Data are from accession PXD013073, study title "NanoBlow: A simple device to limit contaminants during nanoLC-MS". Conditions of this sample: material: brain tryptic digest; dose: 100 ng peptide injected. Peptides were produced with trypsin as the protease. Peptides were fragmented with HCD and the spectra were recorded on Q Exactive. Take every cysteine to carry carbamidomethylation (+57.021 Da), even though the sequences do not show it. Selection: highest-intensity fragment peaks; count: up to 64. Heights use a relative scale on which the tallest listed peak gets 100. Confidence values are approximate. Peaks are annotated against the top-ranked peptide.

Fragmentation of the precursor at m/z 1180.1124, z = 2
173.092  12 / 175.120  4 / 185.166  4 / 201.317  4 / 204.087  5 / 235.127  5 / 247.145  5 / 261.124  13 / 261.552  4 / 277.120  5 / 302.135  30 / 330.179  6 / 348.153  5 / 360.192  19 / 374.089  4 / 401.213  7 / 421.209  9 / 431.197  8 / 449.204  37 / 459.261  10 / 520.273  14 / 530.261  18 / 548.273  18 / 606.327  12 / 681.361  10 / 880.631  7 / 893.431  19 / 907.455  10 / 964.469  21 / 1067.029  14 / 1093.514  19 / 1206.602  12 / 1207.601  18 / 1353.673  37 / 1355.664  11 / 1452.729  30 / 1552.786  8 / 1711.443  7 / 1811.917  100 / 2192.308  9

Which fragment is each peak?
y1 at 175.120; y5 at 681.361; y7 at 893.431; y8 at 964.469; y9 at 1093.514; y10 at 1206.602; y11 at 1353.673; y12 at 1452.729; y15 at 1811.917; b2 at 173.092; b3 at 302.135; b4 at 449.204; b5 at 548.273; b8 at 907.455; b4-H2O at 431.197; b5-H2O at 530.261; a4 at 421.209; a5 at 520.273; int FV at 247.145; int PY at 261.124; int EF at 277.120; int AEF at 348.153; int VPY at 360.192; int VPYV at 459.261; int PYVVF at 606.327

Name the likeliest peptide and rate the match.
{"TAEFVPYVVFIEAPDYETLR": 0.99}

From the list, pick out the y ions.
y1, y5, y7, y8, y9, y10, y11, y12 and y15.

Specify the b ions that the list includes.
b2, b3, b4, b5 and b8.